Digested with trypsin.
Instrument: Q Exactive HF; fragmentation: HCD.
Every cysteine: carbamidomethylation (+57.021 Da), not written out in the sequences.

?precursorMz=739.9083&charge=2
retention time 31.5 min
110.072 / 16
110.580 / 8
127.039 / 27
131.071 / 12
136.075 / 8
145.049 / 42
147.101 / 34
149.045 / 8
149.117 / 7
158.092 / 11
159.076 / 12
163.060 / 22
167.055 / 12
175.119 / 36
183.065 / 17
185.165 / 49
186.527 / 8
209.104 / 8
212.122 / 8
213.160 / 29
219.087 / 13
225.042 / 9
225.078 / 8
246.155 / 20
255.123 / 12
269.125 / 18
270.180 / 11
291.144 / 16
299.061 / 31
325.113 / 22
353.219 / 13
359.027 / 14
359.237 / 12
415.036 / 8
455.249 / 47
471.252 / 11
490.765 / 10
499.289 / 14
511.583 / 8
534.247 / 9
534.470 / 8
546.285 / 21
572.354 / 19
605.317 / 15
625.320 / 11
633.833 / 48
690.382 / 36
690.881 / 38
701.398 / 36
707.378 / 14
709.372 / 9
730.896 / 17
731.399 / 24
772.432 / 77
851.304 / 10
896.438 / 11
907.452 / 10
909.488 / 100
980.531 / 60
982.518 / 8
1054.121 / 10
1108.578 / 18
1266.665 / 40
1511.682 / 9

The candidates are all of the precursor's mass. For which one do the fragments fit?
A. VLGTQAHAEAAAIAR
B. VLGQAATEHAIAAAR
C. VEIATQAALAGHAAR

VLGTQAHAEAAAIAR, candidate A.

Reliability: 99%
Marked peaks: y1 = 175.12 | y2 = 246.16 | y3 = 359.24 | y6 = 572.35 | y7 = 701.40 | y8 = 772.43 | y9 = 909.49 | y9^2 = 455.25 | y10 = 980.53 | y10^2 = 490.77 | y11 = 1108.58 | y12^2 = 605.32 | y13 = 1266.67 | y13^2 = 633.83 | y14^2 = 690.38 | b2 = 213.16 | b3 = 270.18 | b5 = 499.29 | b7 = 707.38 | b9 = 907.45 | y1-NH3 = 158.09 | y11-NH3^2 = 546.29 | y13-NH3^2 = 625.32 | b4-H2O = 353.22 | a2 = 185.17 | parent-H2O^2 = 730.90 | parent-NH3^2 = 731.40 | int. GT = 159.08 | int. AH = 209.10 | imm H = 110.07 | y14^2 13C = 690.88